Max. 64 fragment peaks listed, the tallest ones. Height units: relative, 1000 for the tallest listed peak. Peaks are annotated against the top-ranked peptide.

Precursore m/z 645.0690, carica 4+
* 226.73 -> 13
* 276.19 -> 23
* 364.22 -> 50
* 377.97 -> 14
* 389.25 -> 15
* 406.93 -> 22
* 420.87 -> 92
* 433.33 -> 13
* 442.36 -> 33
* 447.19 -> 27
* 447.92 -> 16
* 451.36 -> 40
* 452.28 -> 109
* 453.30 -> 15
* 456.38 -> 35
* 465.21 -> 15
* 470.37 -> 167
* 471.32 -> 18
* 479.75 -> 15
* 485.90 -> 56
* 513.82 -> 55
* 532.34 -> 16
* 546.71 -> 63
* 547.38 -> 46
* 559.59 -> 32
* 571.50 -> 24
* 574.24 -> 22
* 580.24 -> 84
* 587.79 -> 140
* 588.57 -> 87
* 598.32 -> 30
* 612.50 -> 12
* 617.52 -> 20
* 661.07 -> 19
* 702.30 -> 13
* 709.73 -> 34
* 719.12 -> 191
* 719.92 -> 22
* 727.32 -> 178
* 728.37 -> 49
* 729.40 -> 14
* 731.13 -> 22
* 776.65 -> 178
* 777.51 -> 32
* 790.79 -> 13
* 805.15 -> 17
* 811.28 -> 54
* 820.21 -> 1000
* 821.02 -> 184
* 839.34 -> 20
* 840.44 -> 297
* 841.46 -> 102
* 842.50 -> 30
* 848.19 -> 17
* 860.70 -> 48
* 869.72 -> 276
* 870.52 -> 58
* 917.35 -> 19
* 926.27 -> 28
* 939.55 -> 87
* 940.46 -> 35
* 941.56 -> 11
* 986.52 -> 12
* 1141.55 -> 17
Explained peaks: 451.36 = y1 +K[+304.2054] | 598.32 = y2 +F | 442.36 = y4(2+) +ER | 485.90 = y5(2+) +S | 587.79 = y7(2+) +GF | 719.12 = y9(2+) +FD | 776.65 = y10(2+) +D | 820.21 = y11(2+) +S | 869.72 = y12(2+) +V | 580.24 = y12(3+) | 926.27 = y13(2+) +L | 452.28 = b1 +[+304.2054]-M[+15.9949] | 727.32 = b3 +C[+57.0215]D | 840.44 = b4 +L | 420.87 = b4(2+) | 939.55 = b5 +V | 470.37 = b5(2+) | 453.30 = b1+i | 728.37 = b3+i | 841.46 = b4+i | 940.46 = b5+i
Match: [+304.2054]-M[+15.9949]C[+57.0215]DLVSDFDGFSERFK[+304.2054] - 99%
Calculated monoisotopic mass: 2576.2501 Da
Precursor error: -1.2 ppm
Backbone bonds with an ion: 11 of 15
Measured neutral mass: 2576.247 Da
Order not fixed by the main ion series: C2-D3, F8-D9, G10-F11, E13-R14

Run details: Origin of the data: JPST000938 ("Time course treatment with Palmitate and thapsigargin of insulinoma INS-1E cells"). The analysed material came from Rattus rattus. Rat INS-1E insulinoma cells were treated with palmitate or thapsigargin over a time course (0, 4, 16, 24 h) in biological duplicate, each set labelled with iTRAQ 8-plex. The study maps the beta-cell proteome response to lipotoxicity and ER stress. The sample: material: INS-1E insulinoma cells; strain: INS-1E. Digestion: trypsin. Spectra from LTQ Orbitrap Velos, fragmentation method CID. Fragment tolerance: 0.5 m/z.